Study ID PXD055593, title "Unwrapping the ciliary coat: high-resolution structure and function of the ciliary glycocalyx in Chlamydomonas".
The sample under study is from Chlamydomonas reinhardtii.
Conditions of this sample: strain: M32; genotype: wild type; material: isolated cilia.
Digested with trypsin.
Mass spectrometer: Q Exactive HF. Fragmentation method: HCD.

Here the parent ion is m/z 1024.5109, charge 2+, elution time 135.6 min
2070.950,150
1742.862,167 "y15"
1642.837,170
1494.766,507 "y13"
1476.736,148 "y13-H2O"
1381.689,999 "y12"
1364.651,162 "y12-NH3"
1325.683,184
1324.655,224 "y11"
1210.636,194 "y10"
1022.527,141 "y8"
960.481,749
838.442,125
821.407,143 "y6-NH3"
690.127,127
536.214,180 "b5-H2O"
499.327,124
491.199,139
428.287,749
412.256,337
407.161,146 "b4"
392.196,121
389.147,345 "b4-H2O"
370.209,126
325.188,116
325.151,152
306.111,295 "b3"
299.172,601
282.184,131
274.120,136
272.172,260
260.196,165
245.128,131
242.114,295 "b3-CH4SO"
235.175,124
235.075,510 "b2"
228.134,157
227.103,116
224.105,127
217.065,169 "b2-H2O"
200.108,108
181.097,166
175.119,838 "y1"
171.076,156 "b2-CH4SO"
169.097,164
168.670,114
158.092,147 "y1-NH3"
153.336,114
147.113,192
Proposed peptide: M[+15.9949]SATFIGNSTAIQEMFKR
Est. probability: 99%
Theoretical neutral mass: 2046.9867 Da; Bond coverage: 9 of 17; Source protein: Tubulin beta-1/beta-2 chain (TUBB1, P04690); Location: 363-380; Observed mass: 2047.007 Da; Residues whose order the peaks leave open: M1-S2, S9-T10, A11-K17